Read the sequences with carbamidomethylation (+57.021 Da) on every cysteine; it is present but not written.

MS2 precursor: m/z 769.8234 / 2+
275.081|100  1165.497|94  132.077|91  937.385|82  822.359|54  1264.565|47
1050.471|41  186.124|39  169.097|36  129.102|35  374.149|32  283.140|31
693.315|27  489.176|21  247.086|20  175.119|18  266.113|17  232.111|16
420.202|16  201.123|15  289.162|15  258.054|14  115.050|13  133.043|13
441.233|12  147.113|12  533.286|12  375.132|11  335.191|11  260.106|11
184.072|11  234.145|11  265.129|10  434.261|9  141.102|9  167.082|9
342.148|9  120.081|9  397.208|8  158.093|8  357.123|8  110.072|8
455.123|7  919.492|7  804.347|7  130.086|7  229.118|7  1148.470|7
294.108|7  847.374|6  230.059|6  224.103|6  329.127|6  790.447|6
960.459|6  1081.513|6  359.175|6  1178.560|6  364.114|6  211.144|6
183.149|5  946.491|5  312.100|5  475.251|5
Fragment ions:
175.119: y1 +R
289.162: y2 +N
420.202: y3 +M
533.286: y4 +L
693.315: y5 +C
822.359: y6 +E
937.385: y7 +D
1050.471: y8 +I
1165.497: y9 +D
1264.565: y10 +V
275.081: b2 +NC
374.149: b3 +V
489.176: b4 +D
158.093: y1-NH3
804.347: y6-H2O
1148.470: y9-NH3
258.054: b2-NH3
357.123: b3-NH3
247.086: a2
201.123: int DI-CO
229.118: int DI
375.132: int CVD
133.043: imm(C(cam))
Sequence: NCVDIDECLMNR
Match probability: 99%
Modified residues: only the fixed ones
Elemental formula: C59H99N19O23S3
Precursor error: -0.1 ppm
Backbone bonds with an ion: 10 of 11
Species: Dicentrarchus labrax
Measured neutral mass: 1537.632 Da
Likely co-fragmented peptide: QMVAFIDQEAQEK (2+), giving y1 147.113, b2 260.106, b3 359.175, y4 475.251, y7 847.374, y8 960.459

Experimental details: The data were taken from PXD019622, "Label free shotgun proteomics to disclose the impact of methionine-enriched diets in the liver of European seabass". In terms of species, the sample is from Dicentrarchus labrax. Peptides were produced with trypsin as the protease. Note that the instrument was Q Exactive.